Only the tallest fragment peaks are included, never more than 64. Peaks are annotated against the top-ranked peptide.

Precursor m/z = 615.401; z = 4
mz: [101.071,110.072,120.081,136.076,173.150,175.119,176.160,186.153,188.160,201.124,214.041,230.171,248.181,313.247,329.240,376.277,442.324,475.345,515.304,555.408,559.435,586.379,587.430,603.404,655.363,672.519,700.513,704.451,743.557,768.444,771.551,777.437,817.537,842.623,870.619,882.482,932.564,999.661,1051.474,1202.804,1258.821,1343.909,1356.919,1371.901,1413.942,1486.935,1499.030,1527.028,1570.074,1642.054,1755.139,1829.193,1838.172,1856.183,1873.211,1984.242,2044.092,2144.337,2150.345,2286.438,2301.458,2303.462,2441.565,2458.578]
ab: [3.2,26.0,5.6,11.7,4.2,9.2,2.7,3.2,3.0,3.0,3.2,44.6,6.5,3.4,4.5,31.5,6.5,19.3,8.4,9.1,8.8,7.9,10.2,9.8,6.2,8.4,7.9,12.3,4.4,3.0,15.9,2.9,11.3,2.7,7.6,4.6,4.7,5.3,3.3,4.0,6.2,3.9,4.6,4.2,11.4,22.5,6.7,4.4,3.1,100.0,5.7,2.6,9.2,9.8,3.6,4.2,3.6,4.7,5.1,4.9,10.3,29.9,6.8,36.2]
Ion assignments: 101.071 -> immonium Q, 230.171 -> tag ion, 376.277 -> y1, 475.345 -> y2, 559.435 -> a1, 586.379 -> y3-NH3, 587.430 -> b1, 603.404 -> y3, 672.519 -> a2, 700.513 -> b2, 704.451 -> y4, 743.557 -> a3, 771.551 -> b3, 817.537 -> y5, 842.623 -> a4, 870.619 -> b4, 932.564 -> y6, 999.661 -> b5, 1356.919 -> b6, 1413.942 -> b7, 1499.030 -> a8, 1527.028 -> b8, 1642.054 -> b9, 1755.139 -> b10, 1838.172 -> b11-H2O, 1856.183 -> b11, 1984.242 -> b12, 2458.578 -> parent
Candidate: [+229.1629]-K[+229.1629]LAVEK[+229.1629]GIDLTQVK[+229.1629]
Conf.: 0.99
Modified residues: a TMT 6/10/11-plex tag on the N-terminus, a TMT 6/10/11-plex tag on K1, a TMT 6/10/11-plex tag on K6 and a TMT 6/10/11-plex tag on K14; Formula: C101[13C]16H204N22[15N]4O29; Theoretical neutral mass: 2457.5706 Da; Intensity explained: 62%; Bonds covered: 13 of 13; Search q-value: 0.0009; From protein: Dihydrolipoyllysine-residue acetyltransferase component of pyruvate dehydrogenase complex, mitochondrial (DLAT, P10515); Residues: 363-376; Species: Homo sapiens; Residues whose order the peaks leave open: none

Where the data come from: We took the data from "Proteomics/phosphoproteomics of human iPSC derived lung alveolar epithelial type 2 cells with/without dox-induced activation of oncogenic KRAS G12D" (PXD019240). The specimen is from Homo sapiens. The sample: strain: iPSC line with NKX2-1 GFP and SFTPC tdTomato reporters; material: iPSC-derived alveolar epithelial type 2 cells; genotype: doxycycline-inducible KRAS G12D in AAVS1; extract: whole proteome; tmt mix: doxycycline vs vehicle. Digestion enzyme: trypsin. The data come from Q Exactive HF-X. Processing: isotope clusters collapsed and converted to charge 1; other peaks left as measured.